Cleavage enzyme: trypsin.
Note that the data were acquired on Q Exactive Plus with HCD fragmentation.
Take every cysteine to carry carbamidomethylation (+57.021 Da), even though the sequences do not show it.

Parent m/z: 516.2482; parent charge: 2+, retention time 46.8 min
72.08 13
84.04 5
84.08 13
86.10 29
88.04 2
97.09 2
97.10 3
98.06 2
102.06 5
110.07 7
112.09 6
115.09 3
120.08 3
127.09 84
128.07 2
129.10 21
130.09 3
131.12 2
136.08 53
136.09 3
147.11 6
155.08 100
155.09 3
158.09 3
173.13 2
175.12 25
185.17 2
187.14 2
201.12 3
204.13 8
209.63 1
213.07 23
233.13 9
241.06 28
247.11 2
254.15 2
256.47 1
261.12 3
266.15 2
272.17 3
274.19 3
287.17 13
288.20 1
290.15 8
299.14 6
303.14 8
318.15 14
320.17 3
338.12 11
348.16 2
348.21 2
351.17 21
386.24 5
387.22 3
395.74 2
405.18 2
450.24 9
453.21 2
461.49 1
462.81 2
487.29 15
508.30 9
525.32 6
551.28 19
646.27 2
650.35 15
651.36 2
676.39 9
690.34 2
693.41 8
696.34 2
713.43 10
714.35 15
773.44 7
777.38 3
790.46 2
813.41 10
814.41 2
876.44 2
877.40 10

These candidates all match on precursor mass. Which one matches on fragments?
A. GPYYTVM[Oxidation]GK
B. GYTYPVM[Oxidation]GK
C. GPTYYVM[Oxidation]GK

Answer: A (GPYYTVM[Oxidation]GK). Matched fragment ions of the b and y series: 9 for A, 4 for B and 6 for C.

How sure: near certain
Ion assignments: 155.08 [b2+], 127.09 [a2+], 136.08 [immonium Y], 129.10 [y1-H2O+], 351.17 [y3+], 551.28 [y5+], 714.35 [y6+], 487.29 [y5-CH4SO+], 650.35 [y6-CH4SO+], 318.15 [b3+], 287.17 [y3-CH4SO+], 72.08 [immonium V], 84.08 [immonium K-NH3], 877.40 [y7+], 813.41 [y7-CH4SO+], 233.13 [int. PY-CO], 450.24 [y4+], 290.15 [a3+], 204.13 [y2+], 147.11 [y1+], 386.24 [y4-CH4SO+], 130.09 [y1-NH3+], 201.12 [int. TV], 261.12 [int. PY], 405.18 [int. TVM[Oxidation]G], 696.34 [y6-H2O+], 348.16 [int. TVM[Oxidation]], 173.13 [int. TV-CO]